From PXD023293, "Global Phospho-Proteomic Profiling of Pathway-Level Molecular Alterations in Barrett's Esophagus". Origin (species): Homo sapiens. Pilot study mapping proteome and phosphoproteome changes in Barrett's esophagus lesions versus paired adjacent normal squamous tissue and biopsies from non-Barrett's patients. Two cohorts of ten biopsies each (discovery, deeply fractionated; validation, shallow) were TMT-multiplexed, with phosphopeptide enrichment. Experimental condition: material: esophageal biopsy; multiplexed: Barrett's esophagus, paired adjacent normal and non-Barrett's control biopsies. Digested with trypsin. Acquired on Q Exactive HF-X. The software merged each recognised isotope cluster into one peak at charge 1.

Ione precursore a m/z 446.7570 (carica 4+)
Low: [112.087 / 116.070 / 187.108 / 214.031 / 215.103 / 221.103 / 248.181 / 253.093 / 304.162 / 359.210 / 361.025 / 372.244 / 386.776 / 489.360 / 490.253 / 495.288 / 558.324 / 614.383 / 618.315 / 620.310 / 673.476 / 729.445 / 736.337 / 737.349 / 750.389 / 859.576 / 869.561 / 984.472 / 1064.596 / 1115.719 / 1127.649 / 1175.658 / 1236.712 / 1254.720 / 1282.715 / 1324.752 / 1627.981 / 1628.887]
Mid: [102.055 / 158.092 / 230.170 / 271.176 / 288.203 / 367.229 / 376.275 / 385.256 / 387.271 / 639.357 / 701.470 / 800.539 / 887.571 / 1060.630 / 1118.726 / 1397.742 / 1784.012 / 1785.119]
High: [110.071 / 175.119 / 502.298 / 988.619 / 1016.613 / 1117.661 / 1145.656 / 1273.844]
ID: (+229.16)-NK(+229.16)VSEEHDVLR
Confidence: firm, 99%
Modified residues: a TMT 6/10/11-plex tag on the N-terminus and a TMT 6/10/11-plex tag on K2
Elemental formula: C71[13C]8H132N20[15N]2O24
Calculated mass: 1782.9994 Da
Precursor error: -0.3 ppm
Cleavages seen: 9 of 10
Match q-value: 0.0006
Source protein: Hematopoietic lineage cell-specific protein (HCLS1, P14317)
Position in protein: 59-69
Residues the ladder does not order: N1-K2
Peaks accounted for:
y1	175.119
y2	288.203
y3	387.271
y4	502.298
y5	639.357
y8	984.472
b2	701.470
b3	800.539
b4	887.571
b5	1016.613
b6	1145.656
b7	1282.715
b8	1397.742
y1-NH3	158.092
y2-NH3	271.176
y6-H2O	750.389
b4-H2O	869.561
b6-H2O	1127.649
a2	673.476
a4	859.576
a5	988.619
a6	1117.661
a7	1254.720
precursor	1784.012
internal VS	187.108
internal DV	215.103
internal HD	253.093
Imm-E	102.055
Imm-H	110.071
Imm-R-NH3	112.087
cleaved tag	230.170